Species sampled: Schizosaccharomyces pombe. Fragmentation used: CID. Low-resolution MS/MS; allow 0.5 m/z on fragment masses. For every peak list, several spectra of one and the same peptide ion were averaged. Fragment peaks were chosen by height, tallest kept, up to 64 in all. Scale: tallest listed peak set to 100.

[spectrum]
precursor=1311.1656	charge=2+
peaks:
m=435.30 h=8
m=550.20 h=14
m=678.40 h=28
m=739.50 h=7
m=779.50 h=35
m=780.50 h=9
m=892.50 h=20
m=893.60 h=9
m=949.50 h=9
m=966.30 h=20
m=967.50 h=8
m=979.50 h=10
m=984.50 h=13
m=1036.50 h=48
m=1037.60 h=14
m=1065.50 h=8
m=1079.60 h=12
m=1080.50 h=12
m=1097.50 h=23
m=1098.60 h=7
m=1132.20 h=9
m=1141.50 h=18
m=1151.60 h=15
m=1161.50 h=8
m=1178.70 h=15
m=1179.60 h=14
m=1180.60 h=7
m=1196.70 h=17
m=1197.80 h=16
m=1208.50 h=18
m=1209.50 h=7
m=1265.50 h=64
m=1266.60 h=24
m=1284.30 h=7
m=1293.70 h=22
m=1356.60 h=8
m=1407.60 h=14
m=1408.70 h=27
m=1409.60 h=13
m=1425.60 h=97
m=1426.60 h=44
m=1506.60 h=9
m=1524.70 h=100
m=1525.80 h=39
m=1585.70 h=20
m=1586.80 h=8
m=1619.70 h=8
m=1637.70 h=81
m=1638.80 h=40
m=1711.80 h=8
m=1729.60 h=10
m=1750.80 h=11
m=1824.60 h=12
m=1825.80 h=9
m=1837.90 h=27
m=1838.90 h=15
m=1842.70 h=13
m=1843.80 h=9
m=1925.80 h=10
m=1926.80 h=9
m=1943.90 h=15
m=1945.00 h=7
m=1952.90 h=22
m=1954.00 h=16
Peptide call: NLISAGIDSIIVC[Carbamidomethyl]GGDGSLTGADIFR
Certainty: 0.99
Chemical formula: C112H185N31O39S
Intensity explained: 85%
Cleavages seen: 16 of 25
Protein match: ATP-dependent 6-phosphofructokinase (pfk1, O42938)
Residues: 283-308
Taxon: Schizosaccharomyces pombe
Residues the ladder does not order: N1-I7, G21-A22, I24-R26
Fragment assignments: 435.30 (y3) | 550.20 (y4) | 678.40 (y6) | 779.50 (y7) | 892.50 (y8) | 979.50 (y9) | 1036.50 (y10) | 1151.60 (y11) | 1208.50 (y12) | 1265.50 (y13) | 1425.60 (y14) | 1524.70 (y15) | 1637.70 (y16) | 1750.80 (y17) | 1837.90 (y18) | 1952.90 (y19) | 984.50 (b10) | 1097.50 (b11) | 1196.70 (b12) | 1356.60 (b13) | 1585.70 (b16) | 1729.60 (b18) | 1842.70 (b19) | 1943.90 (b20) | 1407.60 (y14-H2O) | 1506.60 (y15-H2O) | 1619.70 (y16-H2O) | 1132.20 (y23-H2O 2+) | 966.30 (b10-H2O) | 1079.60 (b11-H2O) | 1178.70 (b12-H2O) | 1711.80 (b18-H2O) | 1925.80 (b20-H2O) | 780.50 (y7 isotope) | 893.60 (y8 isotope) | 1037.60 (y10 isotope) | 1098.60 (b11 isotope) | 1209.50 (y12 isotope) | 1266.60 (y13 isotope) | 1426.60 (y14 isotope) | 1525.80 (y15 isotope) | 1586.80 (b16 isotope) | 1638.80 (y16 isotope) | 1838.90 (y18 isotope) | 1843.80 (b19 isotope) | 1926.80 (b20-H2O isotope) | 1945.00 (b20 isotope) | 1954.00 (y19 isotope)